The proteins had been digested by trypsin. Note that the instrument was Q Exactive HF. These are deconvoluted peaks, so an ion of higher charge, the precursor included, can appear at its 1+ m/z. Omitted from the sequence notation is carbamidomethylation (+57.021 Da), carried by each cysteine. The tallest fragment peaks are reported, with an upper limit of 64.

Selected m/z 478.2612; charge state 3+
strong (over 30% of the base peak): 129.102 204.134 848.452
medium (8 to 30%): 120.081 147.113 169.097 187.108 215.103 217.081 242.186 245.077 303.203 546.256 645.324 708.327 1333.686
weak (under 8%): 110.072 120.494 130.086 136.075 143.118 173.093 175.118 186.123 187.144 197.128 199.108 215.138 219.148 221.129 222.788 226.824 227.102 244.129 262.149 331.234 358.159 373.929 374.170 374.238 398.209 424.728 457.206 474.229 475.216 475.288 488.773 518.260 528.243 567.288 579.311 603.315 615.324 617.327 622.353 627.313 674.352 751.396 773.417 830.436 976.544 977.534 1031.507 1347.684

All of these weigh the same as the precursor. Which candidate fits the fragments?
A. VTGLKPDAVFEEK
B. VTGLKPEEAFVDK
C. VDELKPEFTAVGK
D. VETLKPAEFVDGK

Option C.

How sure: 99%
Peak assignments: 120.081 -> imm. F, 129.102 -> y1-H2O+, 130.086 -> y1-NH3+, 147.113 -> y1+, 173.093 -> internal-TA, 186.123 -> y2-H2O+, 187.108 -> a2+, 199.108 -> internal-PE-CO, 204.134 -> y2+, 215.103 -> b2+, 217.081 -> internal-DE-CO, 227.102 -> internal-PE, 242.186 -> internal-LK, 245.077 -> internal-DE, 303.203 -> y3+, 358.159 -> internal-DEL, 374.170 -> internal-PEF, 374.238 -> y4+, 424.728 -> y8++, 475.216 -> internal-PEFT, 475.288 -> y5+, 488.773 -> y9++, 546.256 -> internal-PEFTA, 615.324 -> b11++, 622.353 -> y6+, 645.324 -> internal-PEFTAV, 751.396 -> y7+, 830.436 -> y8-H2O+, 848.452 -> y8+, 976.544 -> y9+, 1333.686 -> y12+